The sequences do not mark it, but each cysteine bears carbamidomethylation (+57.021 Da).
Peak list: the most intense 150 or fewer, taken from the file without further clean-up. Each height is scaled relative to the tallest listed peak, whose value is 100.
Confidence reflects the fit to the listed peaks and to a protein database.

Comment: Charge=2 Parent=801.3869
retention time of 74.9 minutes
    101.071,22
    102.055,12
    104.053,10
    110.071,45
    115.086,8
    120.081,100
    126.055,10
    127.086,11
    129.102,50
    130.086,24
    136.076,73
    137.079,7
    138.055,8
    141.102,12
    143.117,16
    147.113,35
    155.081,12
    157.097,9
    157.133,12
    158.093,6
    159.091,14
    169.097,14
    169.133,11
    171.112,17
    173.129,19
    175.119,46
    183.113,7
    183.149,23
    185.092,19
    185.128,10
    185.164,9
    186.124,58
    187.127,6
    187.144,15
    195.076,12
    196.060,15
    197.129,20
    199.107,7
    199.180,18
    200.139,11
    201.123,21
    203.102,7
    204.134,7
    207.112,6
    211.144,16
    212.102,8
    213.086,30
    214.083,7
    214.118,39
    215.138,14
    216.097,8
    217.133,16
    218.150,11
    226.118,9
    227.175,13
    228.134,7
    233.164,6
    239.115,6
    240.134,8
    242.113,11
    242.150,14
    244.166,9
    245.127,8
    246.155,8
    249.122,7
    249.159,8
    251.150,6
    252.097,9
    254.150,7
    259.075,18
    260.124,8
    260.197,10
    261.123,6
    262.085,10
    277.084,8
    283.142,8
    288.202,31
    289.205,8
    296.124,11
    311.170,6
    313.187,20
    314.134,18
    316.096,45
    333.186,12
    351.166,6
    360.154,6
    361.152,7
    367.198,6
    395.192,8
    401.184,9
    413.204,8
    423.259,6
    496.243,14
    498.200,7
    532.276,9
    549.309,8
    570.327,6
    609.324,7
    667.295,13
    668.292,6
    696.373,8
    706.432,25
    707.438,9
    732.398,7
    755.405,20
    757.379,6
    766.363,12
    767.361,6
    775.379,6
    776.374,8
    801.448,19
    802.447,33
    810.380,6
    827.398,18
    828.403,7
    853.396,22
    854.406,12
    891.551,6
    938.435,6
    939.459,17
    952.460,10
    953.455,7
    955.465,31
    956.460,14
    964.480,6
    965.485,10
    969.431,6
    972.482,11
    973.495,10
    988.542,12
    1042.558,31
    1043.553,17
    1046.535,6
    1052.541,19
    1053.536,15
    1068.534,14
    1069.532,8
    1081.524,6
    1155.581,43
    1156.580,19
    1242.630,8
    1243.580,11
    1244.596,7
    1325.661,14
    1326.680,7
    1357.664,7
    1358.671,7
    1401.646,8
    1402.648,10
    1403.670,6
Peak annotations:
101.071,immonium Q
102.055,a(1)
104.053,immonium M
136.076,immonium Y
137.079,immonium Y+i
158.093,y(1)-NH3
159.091,immonium W
175.119,y(1)
213.086,b(2)-CH4SO
246.155,y(2)
259.075,b(2)-H2O
277.084,b(2)
316.096,b(3)-H2O
333.186,y(3)
496.243,y(4)
609.324,y(5)
810.380,y(6)-NH3
827.398,y(6)
828.403,y(6)+i
938.435,y(7)-NH3
955.465,y(7)
956.460,y(7)+i
1068.534,y(8)
1069.532,y(8)+i
1155.581,y(9)
1156.580,y(9)+i
1325.661,y(11)
ID: EM[Oxidation]GLSLQW[Dioxidation]LYSAR
Conf.: high
Not ruled out: none in contention
Mods: oxidation on M2 and dioxidation on W8 | Theoretical neutral mass: 1600.7555 Da | Matched intensity: 24% | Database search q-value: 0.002 | Protein match: Transferrin receptor protein 1 (TFRC, P02786) | Taxon: Homo sapiens | Observed mass: 1600.759 Da | Order not shown by the fragments: E1-M2, G3-L4

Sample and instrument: Organism(s): Homo sapiens. Conditions of this sample: strain: VCaP; material: prostate cancer cell line. Proteins were subjected to digestion with trypsin. Which instrument and fragmentation? Q Exactive Plus and HCD.